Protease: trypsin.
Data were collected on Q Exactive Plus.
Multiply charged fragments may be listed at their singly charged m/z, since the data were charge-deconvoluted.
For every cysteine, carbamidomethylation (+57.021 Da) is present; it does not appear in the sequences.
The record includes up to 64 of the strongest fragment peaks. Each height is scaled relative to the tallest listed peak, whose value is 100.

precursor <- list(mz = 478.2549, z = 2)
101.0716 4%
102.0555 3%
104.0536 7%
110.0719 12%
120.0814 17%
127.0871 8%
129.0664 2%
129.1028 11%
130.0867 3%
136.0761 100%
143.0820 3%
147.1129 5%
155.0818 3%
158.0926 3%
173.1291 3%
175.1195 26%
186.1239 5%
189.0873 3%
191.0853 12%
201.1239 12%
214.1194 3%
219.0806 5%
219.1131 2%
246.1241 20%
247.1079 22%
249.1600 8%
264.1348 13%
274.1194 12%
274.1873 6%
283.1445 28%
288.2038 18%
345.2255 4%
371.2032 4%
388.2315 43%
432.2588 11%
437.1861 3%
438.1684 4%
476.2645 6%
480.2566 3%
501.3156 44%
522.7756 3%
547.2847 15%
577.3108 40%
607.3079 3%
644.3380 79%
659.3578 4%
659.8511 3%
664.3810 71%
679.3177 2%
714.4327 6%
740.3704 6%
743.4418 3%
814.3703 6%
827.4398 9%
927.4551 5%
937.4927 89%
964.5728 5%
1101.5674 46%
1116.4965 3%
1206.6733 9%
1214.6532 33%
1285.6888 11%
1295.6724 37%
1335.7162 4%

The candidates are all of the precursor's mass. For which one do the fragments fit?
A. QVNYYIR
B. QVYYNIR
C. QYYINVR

Candidate C.

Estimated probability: 99%
Explained peaks: {"a1": 101.07, "imm. Y": 136.08, "y1-NH3": 158.09, "y1": 175.12, "a2": 264.13, "b2-H2O": 274.12, "y2": 274.19, "y3-NH3": 371.20, "y3": 388.23, "b3-H2O": 437.19, "b3-NH3": 438.17, "y4": 501.32, "y5": 664.38, "y6": 827.44}